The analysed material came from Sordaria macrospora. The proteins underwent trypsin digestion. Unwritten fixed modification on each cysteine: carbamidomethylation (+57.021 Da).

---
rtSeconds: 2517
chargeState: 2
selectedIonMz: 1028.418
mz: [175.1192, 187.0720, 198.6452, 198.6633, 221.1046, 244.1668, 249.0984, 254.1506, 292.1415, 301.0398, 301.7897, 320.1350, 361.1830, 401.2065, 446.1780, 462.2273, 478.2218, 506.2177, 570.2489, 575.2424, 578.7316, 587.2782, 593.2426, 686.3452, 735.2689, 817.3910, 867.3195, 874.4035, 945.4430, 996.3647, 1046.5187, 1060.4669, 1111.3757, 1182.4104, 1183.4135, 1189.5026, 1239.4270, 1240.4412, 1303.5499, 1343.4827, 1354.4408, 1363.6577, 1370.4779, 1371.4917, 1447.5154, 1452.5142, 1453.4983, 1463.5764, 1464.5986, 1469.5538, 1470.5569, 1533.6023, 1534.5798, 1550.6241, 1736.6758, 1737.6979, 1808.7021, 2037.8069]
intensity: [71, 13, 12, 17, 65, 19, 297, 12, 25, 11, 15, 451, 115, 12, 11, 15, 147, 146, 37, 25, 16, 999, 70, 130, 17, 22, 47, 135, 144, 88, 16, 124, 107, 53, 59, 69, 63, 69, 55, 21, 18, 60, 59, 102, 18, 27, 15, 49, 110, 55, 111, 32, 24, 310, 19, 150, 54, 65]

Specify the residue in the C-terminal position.
That is arginine (R).

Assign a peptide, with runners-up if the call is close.
[Gln->pyro-Glu]-QHAWSCNEDAGMVPEGER
Estimated probability: 99%

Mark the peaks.
587.2782 y5 | 320.1350 b3 | 1550.6241 y14 | 249.0984 b2 | 478.2218 a4 | 506.2177 b4 | 945.4430 y9 | 874.4035 y8 | 686.3452 y6 | 1060.4669 y10 | 361.1830 y3 | 1111.3757 b9 | 996.3647 b8 | 175.1192 y1 | 593.2426 b5 | 1240.4412 b11 M+1 | 1189.5026 y11 | 221.1046 a2 | 1239.4270 b11 | 1370.4779 b12 | 1183.4135 b10 M+1 | 1303.5499 y12 | 1469.5538 b13 | 1182.4104 b10 | 1463.5764 y13 | 867.3195 b7 | 570.2489 y5-NH3 | 1533.6023 y14-NH3 | 1452.5142 b13-NH3 | 292.1415 a3 | 575.2424 b5-H2O | 817.3910 y7 | 1736.6758 y15 | 735.2689 b13^2 | 187.0720 internal DA

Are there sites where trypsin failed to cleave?
No site was missed.

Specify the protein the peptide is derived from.
Uncharacterized protein (SMACR_06101, A0A8S8ZST8), residues 140 to 157.